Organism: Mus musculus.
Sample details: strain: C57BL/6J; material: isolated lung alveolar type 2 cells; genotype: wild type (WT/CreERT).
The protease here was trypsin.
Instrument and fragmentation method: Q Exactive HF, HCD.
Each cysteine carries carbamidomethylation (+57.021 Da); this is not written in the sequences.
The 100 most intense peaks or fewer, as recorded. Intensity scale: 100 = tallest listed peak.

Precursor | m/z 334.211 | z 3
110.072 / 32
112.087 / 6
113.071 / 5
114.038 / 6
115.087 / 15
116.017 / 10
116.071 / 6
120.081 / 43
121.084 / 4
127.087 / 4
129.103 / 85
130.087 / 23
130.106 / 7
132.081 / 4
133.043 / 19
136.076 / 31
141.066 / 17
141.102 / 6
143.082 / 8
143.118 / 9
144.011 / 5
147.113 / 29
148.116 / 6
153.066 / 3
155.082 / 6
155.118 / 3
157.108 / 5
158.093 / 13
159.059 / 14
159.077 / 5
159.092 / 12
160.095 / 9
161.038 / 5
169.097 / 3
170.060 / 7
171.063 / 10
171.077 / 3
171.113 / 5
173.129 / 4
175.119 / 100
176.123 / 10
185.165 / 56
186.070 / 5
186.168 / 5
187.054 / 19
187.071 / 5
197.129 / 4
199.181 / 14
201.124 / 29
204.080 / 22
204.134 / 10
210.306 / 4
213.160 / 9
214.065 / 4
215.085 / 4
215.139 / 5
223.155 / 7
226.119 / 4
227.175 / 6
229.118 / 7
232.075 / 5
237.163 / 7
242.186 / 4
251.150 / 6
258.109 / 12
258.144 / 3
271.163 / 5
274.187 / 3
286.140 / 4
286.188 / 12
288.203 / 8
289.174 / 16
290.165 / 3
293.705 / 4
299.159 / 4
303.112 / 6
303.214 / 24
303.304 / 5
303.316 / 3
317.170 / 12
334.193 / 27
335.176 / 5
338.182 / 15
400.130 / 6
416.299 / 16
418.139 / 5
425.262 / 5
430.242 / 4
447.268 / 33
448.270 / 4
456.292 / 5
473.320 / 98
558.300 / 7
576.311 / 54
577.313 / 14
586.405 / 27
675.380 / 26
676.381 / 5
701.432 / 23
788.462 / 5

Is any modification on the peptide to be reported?
Modifications to report: none.

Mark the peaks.
y1 +R at 175.119 | y2 +K at 303.214 | y4 +GS at 447.268 | y5 +E at 576.311 | y6 +V at 675.380 | y7 +L at 788.462 | b2 +VI at 213.160 | y1-H2O at 157.108 | y1-NH3 at 158.093 | y2-NH3 at 286.188 | y4-NH3 at 430.242 | y5-H2O at 558.300 | a2 at 185.165 | int. VEG at 286.140 | Imm-R-NH3 at 112.087 | y1 isotope at 176.123 | a2 isotope at 186.168 | y4 isotope at 448.270 | y5 isotope at 577.313 | y6 isotope at 676.381

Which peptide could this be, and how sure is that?
VILVEGSKR
How sure: high, 99%
Another precursor seems to contribute: CAADLGLKR, charge 3, m/z 335.18; its peaks: b2 at 232.075 | b3 at 303.112 | y3 at 416.299 | b4 at 418.139 | y4 at 473.320 | y5 at 586.405 | y6 at 701.432